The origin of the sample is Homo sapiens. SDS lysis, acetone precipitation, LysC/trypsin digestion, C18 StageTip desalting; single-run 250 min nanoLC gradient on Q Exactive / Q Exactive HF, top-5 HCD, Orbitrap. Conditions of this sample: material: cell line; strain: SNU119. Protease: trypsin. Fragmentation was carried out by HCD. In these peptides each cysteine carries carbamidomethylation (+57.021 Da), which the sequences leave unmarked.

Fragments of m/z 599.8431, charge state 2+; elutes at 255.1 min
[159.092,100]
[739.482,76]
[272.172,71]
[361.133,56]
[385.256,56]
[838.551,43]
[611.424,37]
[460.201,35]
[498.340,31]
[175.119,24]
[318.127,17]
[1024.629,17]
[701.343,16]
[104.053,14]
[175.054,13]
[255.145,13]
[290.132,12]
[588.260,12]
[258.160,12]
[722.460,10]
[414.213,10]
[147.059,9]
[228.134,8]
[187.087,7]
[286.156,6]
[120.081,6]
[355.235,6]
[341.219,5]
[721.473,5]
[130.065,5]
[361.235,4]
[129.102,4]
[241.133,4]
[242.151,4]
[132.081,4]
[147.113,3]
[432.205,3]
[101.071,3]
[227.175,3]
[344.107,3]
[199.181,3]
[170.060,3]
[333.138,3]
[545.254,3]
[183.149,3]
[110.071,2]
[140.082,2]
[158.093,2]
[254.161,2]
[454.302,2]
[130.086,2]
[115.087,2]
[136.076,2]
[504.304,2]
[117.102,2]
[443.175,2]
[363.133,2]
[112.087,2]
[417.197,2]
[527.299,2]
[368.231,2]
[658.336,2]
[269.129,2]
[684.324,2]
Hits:
* (carb)-MWVQLLIPR: 0.99
Modifications: carbamylation on the N-terminus
Molecular formula: C56H91N15O12S
Monoisotopic mass: 1197.6692 Da
Precursor error: +2.0 ppm
Share of listed intensity explained: 87%
From protein: Proteasome activator complex subunit 3 (PSME3, P61289)
Species: Homo sapiens
Observed mass: 1197.672 Da
Order not fixed by the main ion series: none
Identified fragments:
imm Q	101.07
imm M	104.05
imm R-NH3	112.09
a1	147.06
y1-NH3	158.09
imm W	159.09
b1	175.05
y1	175.12
internal-LL-CO	199.18
internal-LL	227.18
internal-VQ	228.13
internal-QL	242.15
y2-H2O	254.16
y2-NH3	255.15
internal-WV-CO	258.16
y2	272.17
internal-WV	286.16
a2	333.14
internal-VQL	341.22
internal-QLL	355.24
b2	361.13
y3-NH3	368.23
y3	385.26
internal-WVQ	414.21
a3	432.21
internal-VQLL	454.30
b3	460.20
y4	498.34
y8-NH3 2+	504.30
internal-WVQL	527.30
b4	588.26
y5	611.42
b5-NH3	684.32
b5	701.34
y6-NH3	722.46
y6	739.48
y7	838.55
y8	1024.63